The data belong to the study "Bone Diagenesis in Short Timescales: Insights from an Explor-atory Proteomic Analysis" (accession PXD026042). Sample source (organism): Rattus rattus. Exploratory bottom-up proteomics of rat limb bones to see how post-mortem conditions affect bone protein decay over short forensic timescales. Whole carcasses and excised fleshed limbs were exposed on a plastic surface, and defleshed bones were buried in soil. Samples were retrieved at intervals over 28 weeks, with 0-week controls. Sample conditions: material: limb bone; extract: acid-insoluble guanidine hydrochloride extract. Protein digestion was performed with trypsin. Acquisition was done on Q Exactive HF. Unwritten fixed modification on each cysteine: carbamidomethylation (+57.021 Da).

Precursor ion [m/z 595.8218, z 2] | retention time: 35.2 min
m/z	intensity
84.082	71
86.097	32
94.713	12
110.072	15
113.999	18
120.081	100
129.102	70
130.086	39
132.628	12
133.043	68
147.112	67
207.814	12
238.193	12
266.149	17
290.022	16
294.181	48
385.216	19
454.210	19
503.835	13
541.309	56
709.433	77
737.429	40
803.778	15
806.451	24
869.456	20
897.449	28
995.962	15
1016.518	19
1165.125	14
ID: RVEVGPVCFK
How sure: 99%
Modified residues: only the fixed ones
Theoretical neutral mass: 1189.6278 Da
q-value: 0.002
Source protein: Collagen alpha-2(I) chain (Col1a2, P02466)
Location: 1363-1372
Termini: one end was not made by the enzyme
Matched peaks: 120.081 -> imm(F), 709.433 -> a7, 84.082 -> imm(K-NH3), 129.102 -> y1-H2O, 133.043 -> imm(C(cam)), 147.112 -> y1, 541.309 -> b5, 294.181 -> y2, 737.429 -> b7, 130.086 -> y1-NH3, 897.449 -> b8, 1016.518 -> y9-H2O, 385.216 -> b3, 454.210 -> y3